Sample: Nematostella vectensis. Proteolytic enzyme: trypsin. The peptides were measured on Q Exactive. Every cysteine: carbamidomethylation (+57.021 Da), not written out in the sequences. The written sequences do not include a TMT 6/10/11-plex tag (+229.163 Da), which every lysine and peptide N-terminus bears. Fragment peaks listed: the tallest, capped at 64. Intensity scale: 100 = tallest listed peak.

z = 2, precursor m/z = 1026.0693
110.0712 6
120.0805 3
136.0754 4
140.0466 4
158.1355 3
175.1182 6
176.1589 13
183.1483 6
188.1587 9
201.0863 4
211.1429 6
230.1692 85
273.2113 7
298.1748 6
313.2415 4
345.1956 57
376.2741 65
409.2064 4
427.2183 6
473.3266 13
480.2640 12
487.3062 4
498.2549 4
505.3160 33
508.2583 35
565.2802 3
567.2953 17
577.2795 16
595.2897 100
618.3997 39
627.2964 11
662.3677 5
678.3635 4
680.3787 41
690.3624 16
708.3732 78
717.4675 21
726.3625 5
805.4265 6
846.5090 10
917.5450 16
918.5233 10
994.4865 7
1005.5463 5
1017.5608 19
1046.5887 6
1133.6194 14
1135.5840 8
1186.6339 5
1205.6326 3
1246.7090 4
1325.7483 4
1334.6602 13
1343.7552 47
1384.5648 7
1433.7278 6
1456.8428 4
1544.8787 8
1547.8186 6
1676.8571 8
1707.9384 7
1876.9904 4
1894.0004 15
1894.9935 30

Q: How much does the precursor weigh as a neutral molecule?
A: Multiplying (m/z − 1.00728) by 2 gives a neutral mass of 2050.124 Da.

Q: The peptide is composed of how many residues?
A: 14 amino acid residues.

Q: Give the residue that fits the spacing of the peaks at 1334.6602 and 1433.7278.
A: Observed 99.0676, residue mass 99.0684, matched to valine (V).

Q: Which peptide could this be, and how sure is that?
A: DYSLPLSEAEVLEK
Probability: 0.99

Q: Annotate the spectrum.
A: 136.0754 imm Y | 183.1483 internal LP-CO | 201.0863 internal EA | 211.1429 internal LP | 230.1692 intact tag | 298.1748 internal SLP | 345.1956 b1 | 376.2741 y1 | 427.2183 internal PLSE | 480.2640 a2 | 487.3062 y2-H2O | 498.2549 internal PLSEA | 505.3160 y2 | 508.2583 b2 | 567.2953 a3 | 577.2795 b3-H2O | 595.2897 b3 | 618.3997 y3 | 627.2964 internal PLSEAE | 680.3787 a4 | 690.3624 b4-H2O | 708.3732 b4 | 717.4675 y4 | 805.4265 b5 | 846.5090 y5 | 917.5450 y6 | 1005.5463 b7 | 1017.5608 precursor-NH3++ | 1046.5887 y7 | 1133.6194 y8 | 1246.7090 y9 | 1325.7483 y10-H2O | 1334.6602 b10 | 1343.7552 y10 | 1433.7278 b11 | 1456.8428 y11

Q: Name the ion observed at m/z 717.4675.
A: m/z 717.4675 corresponds to y4, i.e. the last 4 residues (VLEK), charge 1+.